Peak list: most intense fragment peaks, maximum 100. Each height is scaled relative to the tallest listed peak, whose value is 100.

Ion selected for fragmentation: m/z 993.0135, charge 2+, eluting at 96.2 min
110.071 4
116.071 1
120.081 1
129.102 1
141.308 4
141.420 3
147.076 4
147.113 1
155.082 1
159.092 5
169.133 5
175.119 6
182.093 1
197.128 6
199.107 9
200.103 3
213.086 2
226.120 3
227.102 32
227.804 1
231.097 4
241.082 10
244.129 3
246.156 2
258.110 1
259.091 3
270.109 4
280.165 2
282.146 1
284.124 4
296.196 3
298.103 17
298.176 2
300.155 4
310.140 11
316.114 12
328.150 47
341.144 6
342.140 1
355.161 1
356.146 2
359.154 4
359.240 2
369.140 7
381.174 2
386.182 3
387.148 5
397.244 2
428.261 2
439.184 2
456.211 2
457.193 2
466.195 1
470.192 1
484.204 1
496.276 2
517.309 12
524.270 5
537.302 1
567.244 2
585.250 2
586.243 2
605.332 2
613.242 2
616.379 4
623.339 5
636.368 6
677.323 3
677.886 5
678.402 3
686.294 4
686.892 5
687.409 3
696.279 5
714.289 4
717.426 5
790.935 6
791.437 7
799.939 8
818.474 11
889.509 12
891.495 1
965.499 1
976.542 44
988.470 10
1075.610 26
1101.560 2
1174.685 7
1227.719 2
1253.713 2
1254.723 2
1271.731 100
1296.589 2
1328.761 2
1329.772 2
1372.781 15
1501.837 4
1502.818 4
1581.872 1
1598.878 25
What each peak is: {"175.119": "y1", "246.156": "y2", "359.240": "y3", "517.309": "y5", "616.379": "y6", "717.426": "y7", "818.474": "y8", "889.509": "y9", "976.542": "y10", "1075.610": "y11", "1174.685": "y12", "1271.731": "y13", "636.368": "y13 2+", "1372.781": "y14", "686.892": "y14 2+", "1501.837": "y15", "1598.878": "y16", "799.939": "y16 2+", "259.091": "b2", "316.114": "b3", "387.148": "b4", "484.204": "b5", "613.242": "b6", "714.289": "b7", "1253.713": "y13-H2O", "677.886": "y14-H2O 2+", "790.935": "y16-H2O 2+", "241.082": "b2-H2O", "298.103": "b3-H2O", "369.140": "b4-H2O", "466.195": "b5-H2O", "696.279": "b7-H2O", "231.097": "a2", "359.154": "a4", "456.211": "a5", "585.250": "a6", "686.294": "a7", "169.133": "internal PV-CO", "197.128": "internal PV", "199.107": "internal TP", "226.120": "internal GAP", "227.102": "internal PE", "258.110": "internal EGA", "280.165": "internal TPV-H2O", "296.196": "internal PVV", "298.176": "internal TPV", "310.140": "internal PET-H2O", "328.150": "internal PET", "355.161": "internal EGAP", "397.244": "internal TPVV", "524.270": "internal PETPV", "623.339": "internal PETPVV", "791.437": "y16-H2O 2+ isotope", "1254.723": "y13-H2O isotope"}
Ranked matches:
1) EEGAPETPVVSATTVGTLAR	99%
Modified residues: none
Calculated mass: 1984.0113 Da
Precursor mass error: +0.6 ppm
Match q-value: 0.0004
Protein match: Plectin (Plec, Q9QXS1)
Protein positions: 152-171
Species: Mus musculus
Neutral mass: 1984.012 Da
Residues whose order the peaks leave open: G16-T17

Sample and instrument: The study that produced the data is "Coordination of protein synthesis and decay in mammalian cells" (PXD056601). The sample was taken from Mus musculus. Protein cleavage by trypsin. Spectra from Orbitrap Exploris 480, fragmentation method HCD.